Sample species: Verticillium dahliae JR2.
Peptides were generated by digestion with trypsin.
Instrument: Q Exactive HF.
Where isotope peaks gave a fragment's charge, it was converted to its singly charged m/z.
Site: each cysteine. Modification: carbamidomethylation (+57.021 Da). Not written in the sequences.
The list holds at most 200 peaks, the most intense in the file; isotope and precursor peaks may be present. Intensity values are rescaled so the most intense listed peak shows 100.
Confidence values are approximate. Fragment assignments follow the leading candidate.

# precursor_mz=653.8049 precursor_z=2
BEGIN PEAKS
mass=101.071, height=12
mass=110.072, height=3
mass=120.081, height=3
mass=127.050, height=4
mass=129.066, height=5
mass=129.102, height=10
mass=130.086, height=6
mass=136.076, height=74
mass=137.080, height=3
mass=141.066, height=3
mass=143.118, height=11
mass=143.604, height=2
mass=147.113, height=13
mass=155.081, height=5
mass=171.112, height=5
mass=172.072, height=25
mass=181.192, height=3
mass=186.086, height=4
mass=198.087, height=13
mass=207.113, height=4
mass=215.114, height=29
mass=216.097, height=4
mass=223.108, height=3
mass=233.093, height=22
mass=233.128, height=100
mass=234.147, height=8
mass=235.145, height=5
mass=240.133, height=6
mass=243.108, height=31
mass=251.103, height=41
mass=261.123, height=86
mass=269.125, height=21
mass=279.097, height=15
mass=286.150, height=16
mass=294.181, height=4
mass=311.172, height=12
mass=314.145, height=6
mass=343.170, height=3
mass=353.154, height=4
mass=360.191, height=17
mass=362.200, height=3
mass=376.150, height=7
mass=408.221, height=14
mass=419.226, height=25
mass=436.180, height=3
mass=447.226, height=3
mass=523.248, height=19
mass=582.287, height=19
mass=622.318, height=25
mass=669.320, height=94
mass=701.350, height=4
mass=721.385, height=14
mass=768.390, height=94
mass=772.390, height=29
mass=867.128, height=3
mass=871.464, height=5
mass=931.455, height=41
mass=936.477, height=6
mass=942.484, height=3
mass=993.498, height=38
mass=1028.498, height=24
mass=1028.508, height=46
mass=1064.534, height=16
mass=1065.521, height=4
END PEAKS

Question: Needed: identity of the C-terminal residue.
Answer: The residue is lysine (K).

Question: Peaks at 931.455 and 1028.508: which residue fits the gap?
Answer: The spacing comes out at 97.053. That corresponds to proline (P), residue mass 97.053.

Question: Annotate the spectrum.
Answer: 147.113 -> y(1); 234.147 -> y(2); 362.200 -> y(3); 419.226 -> y(4); 582.287 -> y(5); 669.320 -> y(6); 768.390 -> y(7); 931.455 -> y(8); 1028.508 -> y(9); 279.097 -> b(2); 376.150 -> b(3); 129.102 -> y(1)-H2O; 130.086 -> y(1)-NH3; 251.103 -> a(2); 186.086 -> int(GQ); 198.087 -> int(QS-H2O); 216.097 -> int(QS); 233.128 -> int(PY-CO); 261.123 -> int(PY); 360.191 -> int(PYV); 447.226 -> int(PYVS); 101.071 -> immonium Q; 136.076 -> immonium Y; 137.080 -> immonium Y isotope

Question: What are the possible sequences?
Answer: YDPYVSYGQSK - 90%

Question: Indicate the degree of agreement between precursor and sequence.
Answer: With a calculated m/z of 653.8011, the error comes to +5.7 ppm.

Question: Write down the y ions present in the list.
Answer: y1, y2, y3, y4, y5, y6, y7, y8 and y9.